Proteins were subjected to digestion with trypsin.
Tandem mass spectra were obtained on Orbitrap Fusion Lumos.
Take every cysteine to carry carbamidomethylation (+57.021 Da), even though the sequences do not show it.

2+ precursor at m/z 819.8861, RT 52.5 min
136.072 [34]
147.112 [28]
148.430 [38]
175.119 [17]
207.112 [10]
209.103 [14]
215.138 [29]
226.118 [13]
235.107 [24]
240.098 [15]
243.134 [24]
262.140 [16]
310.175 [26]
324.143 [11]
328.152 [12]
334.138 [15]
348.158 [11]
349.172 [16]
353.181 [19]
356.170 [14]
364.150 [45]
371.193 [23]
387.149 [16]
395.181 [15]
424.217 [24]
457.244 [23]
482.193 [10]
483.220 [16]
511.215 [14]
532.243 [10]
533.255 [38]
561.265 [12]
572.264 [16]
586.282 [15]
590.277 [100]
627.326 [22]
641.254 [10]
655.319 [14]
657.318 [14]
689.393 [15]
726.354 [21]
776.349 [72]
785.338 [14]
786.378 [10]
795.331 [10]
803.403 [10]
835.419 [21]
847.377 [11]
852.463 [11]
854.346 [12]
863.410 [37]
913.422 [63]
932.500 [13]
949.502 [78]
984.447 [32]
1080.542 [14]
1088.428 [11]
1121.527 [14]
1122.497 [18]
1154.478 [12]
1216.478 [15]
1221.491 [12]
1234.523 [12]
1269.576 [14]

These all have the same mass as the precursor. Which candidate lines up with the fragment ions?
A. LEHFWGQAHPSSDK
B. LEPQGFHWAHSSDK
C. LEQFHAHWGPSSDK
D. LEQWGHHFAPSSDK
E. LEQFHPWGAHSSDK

Pick C, LEQFHAHWGPSSDK.

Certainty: 0.99
Annotated peaks: 147.112 y1; 262.140 y2; 349.172 y3; 533.255 y5; 590.277 y6; 776.349 y7; 913.422 y8; 984.447 y9; 1121.527 y10; 561.265 y10²⁺; 243.134 b2; 371.193 b3; 655.319 b5; 726.354 b6; 863.410 b7; 572.264 y6-H2O; 353.181 b3-H2O; 215.138 a2; 627.326 a5; 835.419 a7; 209.103 internal-HA; 324.143 internal-HW; 356.170 internal-FHA; 387.149 internal-PSSD; 395.181 internal-AHW; 532.243 internal-HAHW